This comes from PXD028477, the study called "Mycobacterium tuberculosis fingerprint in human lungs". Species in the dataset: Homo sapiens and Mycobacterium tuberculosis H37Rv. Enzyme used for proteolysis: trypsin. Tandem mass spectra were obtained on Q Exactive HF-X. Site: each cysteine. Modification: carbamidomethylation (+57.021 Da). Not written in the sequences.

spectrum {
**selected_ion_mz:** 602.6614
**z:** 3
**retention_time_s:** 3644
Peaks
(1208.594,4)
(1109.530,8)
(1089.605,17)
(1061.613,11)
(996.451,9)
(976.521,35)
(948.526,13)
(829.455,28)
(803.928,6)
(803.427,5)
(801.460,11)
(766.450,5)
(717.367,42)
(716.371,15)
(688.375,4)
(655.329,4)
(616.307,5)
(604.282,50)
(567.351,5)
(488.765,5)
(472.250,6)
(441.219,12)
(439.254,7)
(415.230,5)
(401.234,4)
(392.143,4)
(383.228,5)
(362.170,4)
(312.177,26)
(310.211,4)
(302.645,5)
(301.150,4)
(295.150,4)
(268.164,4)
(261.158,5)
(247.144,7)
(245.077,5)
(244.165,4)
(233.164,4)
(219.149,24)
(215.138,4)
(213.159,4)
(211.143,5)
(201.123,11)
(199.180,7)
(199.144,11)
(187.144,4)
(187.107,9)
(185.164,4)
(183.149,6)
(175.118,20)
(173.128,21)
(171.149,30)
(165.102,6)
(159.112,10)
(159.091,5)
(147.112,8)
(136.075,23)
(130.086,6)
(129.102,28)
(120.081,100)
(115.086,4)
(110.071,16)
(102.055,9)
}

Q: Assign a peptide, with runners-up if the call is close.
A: TVDRPFLFLIYEHR - firm

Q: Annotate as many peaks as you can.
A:
* 175.118 = y1
* 312.177 = y2
* 441.219 = y3
* 604.282 = y4
* 302.645 = y4 2+
* 717.367 = y5
* 803.427 = y12 2+
* 201.123 = b2
* 472.250 = b4
* 716.371 = b6
* 829.455 = b7
* 415.230 = b7 2+
* 976.521 = b8
* 488.765 = b8 2+
* 1089.605 = b9
* 295.150 = y2-NH3
* 173.128 = a2
* 688.375 = a6
* 801.460 = a7
* 948.526 = a8
* 1061.613 = a9
* 233.164 = int FL-CO
* 261.158 = int FL
* 102.055 = Imm-E
* 110.071 = Imm-H
* 120.081 = Imm-F
* 136.075 = Imm-Y
* 803.928 = y12 2+ 13C

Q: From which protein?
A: Heparin cofactor 2 (SERPIND1, P05546, Homo sapiens), residues 470 to 483.